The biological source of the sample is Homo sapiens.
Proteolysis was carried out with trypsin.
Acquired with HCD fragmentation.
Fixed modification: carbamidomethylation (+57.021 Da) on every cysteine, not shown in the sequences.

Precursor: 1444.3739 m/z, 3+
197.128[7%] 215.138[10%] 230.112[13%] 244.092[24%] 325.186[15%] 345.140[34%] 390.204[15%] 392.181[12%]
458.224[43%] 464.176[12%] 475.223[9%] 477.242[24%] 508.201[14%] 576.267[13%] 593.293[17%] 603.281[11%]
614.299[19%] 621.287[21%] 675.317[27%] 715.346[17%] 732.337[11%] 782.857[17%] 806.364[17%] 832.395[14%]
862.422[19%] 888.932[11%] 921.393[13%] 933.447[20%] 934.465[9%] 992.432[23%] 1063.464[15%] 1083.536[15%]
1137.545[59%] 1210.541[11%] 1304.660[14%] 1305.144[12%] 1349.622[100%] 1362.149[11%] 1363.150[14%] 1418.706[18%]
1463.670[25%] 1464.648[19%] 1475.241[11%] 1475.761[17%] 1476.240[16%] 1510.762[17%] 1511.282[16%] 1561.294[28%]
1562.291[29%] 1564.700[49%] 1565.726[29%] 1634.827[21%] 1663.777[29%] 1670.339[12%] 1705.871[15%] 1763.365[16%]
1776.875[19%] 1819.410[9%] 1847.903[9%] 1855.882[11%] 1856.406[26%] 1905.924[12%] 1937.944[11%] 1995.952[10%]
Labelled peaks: 390.20 = y3 +TNR, 477.24 = y4 +S, 614.30 = y5 +H, 715.35 = y6 +T, 862.42 = y7 +F, 933.45 = y8 +A, 1137.55 = y10 +GF, 1349.62 = y12 +PD, 675.32 = y12^2, 1463.67 = y13 +N, 732.34 = y13^2, 1564.70 = y14 +T, 782.86 = y14^2, 1663.78 = y15 +V, 832.40 = y15^2, 1776.88 = y16 +I, 888.93 = y16^2, 1905.92 = y17 +E, 1083.54 = y19^2 +FL, 1304.66 = y23^2, 1362.15 = y24^2 +D, 1418.71 = y25^2 +L, 1475.24 = y26^2 +I, 1510.76 = y27^2 +A, 1561.29 = y28^2 +T, 1634.83 = y29^2 +F, 1670.34 = y30^2 +A, 1705.87 = y31^2 +A, 1763.37 = y32^2 +D, 215.14 = b2 +IT, 458.22 = b4 +QD, 621.29 = b5 +Y, 806.36 = b7 +GQ, 921.39 = b8 +D, 992.43 = b9 +A, 1063.46 = b10 +A, 1210.54 = b11 +F, 1937.94 = b18, 197.13 = b2-18, 325.19 = b3-18, 603.28 = b5-18, 593.29 = a5, 230.11 = internal TQ, 244.09 = internal QD, 345.14 = internal TQD, 464.18 = internal QDYG, 508.20 = internal TQDY
Peptide call: ITQDYGQDAAFTAILDTLDIFLEIVTNPDGFAFTHSTNR
ID confidence: 0.99
Mass error: -1.6 ppm | Share of listed intensity explained: 79% | Protein's organism: Homo sapiens | Neutral mass: 4330.100 Da | Order not fixed by the main ion series: I1-T2, Q3-D4, G6-Q7, T17-L18, D19-I20, F21-L22, P28-D29, G30-F31, T37-R39